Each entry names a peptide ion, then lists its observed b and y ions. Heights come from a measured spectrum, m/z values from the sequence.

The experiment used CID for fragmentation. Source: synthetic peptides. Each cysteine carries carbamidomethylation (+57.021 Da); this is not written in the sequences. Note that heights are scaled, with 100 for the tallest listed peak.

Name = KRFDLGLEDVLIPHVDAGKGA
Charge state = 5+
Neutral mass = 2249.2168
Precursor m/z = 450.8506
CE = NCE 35
m/z & intensité [%] & attribution \\
143.105 & 1 & b2++ \\
147.076 & 1 & y2 \\
183.104 & 1 & b4+++ \\
202.119 & 1 & y5++ \\
239.806 & 1 & b6+++ \\
252.133 & 1 & y8+++ \\
274.153 & 1 & b4++ \\
275.171 & 1 & y3 \\
277.501 & 1 & b7+++ \\
284.484 & 1 & y9+++ \\
285.203 & 1 & b2 \\
309.166 & 1 & y7++ \\
320.515 & 2 & b8+++ \\
322.179 & 3 & y10+++ \\
330.695 & 1 & b5++ \\
332.193 & 1 & y4 \\
358.857 & 2 & b9+++ \\
359.206 & 2 & b6++ \\
359.873 & 17 & y11+++ \\
377.696 & 3 & y8++ \\
391.880 & 11 & b10+++ \\
392.896 & 4 & y12+++ \\
403.230 & 1 & y5 \\
415.748 & 4 & b7++ \\
426.222 & 100 & y9++ \\
429.575 & 11 & b11+++ \\
431.238 & 2 & y13+++ \\
432.272 & 15 & b3 \\
474.253 & 1 & y14+++ \\
480.269 & 5 & b8++ \\
482.764 & 25 & y10++ \\
499.621 & 1 & b13+++ \\
518.257 & 1 & y6 \\
530.954 & 1 & y16+++ \\
537.783 & 53 & b9++ \\
539.306 & 57 & y11++ \\
545.307 & 2 & b14+++ \\
547.299 & 2 & b4 \\
568.649 & 4 & y17+++ \\
578.330 & 2 & b15+++ \\
587.317 & 56 & b10++ \\
588.840 & 15 & y12++ \\
616.672 & 1 & b16+++ \\
617.325 & 1 & y7 \\
640.351 & 1 & b17+++ \\
643.859 & 58 & b11++ \\
646.354 & 3 & y13++ \\
659.358 & 1 & b18+++ \\
660.383 & 1 & b5 \\
700.401 & 1 & b12++ \\
702.057 & 1 & b19+++ \\
708.048 & 1 & y20+++ \\
717.404 & 1 & b6 \\
721.064 & 1 & b20+++ \\
748.927 & 1 & b13++ \\
754.384 & 1 & y8 \\
767.417 & 1 & y15++ \\
795.928 & 1 & y16++ \\
817.457 & 1 & b14++ \\
830.488 & 1 & b7 \\
851.437 & 1 & y9 \\
852.470 & 1 & y17++ \\
964.521 & 1 & y10 \\
1074.558 & 1 & b9 \\

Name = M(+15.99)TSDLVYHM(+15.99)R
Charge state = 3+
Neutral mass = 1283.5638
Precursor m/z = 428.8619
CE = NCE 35
m/z & intensité [%] & attribution \\
175.119 & 3 & y1 \\
230.110 & 3 & y3++ \\
249.090 & 11 & b2 \\
311.642 & 29 & y4++ \\
322.154 & 4 & y2 \\
336.122 & 1 & b3 \\
361.176 & 20 & y5++ \\
417.718 & 60 & y6++ \\
451.149 & 4 & b4 \\
459.213 & 10 & y3 \\
475.232 & 23 & y7++ \\
482.216 & 2 & b8++ \\
518.748 & 100 & y8++ \\
555.733 & 1 & b9++ \\
564.233 & 8 & b5 \\
569.271 & 26 & y9++ \\
622.277 & 13 & y4 \\
663.302 & 2 & b6 \\
721.345 & 1 & y5 \\
826.365 & 1 & b7 \\
834.429 & 1 & y6 \\

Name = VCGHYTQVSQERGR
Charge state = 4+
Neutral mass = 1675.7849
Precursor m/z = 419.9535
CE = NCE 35
m/z & intensité [%] & attribution \\
130.085 & 1 & y3+++ \\
173.100 & 1 & y4+++ \\
175.119 & 1 & y1 \\
194.624 & 2 & y3++ \\
227.597 & 1 & b4++ \\
232.140 & 1 & y2 \\
259.146 & 1 & y4++ \\
260.106 & 3 & b2 \\
277.819 & 1 & y7+++ \\
309.129 & 1 & b5++ \\
317.128 & 1 & b3 \\
320.505 & 1 & y8+++ \\
323.175 & 1 & y5++ \\
354.188 & 1 & y9+++ \\
359.652 & 2 & b6++ \\
366.691 & 6 & y6++ \\
388.242 & 1 & y3 \\
408.542 & 6 & y10+++ \\
416.225 & 1 & y7++ \\
423.682 & 1 & b7++ \\
454.187 & 9 & b4 \\
454.229 & 9 & y11+++ \\
473.216 & 43 & b8++ \\
473.236 & 43 & y12+++ \\
480.254 & 14 & y8++ \\
501.565 & 1 & b13+++ \\
516.732 & 1 & b9++ \\
517.284 & 1 & y4 \\
526.579 & 100 & y13+++ \\
530.778 & 7 & y9++ \\
580.761 & 1 & b10++ \\
612.310 & 7 & y10++ \\
617.250 & 1 & b5 \\
645.283 & 1 & b11++ \\
645.343 & 1 & y5 \\
680.839 & 1 & y11++ \\
709.350 & 1 & y12++ \\
718.298 & 1 & b6 \\
846.356 & 1 & b7 \\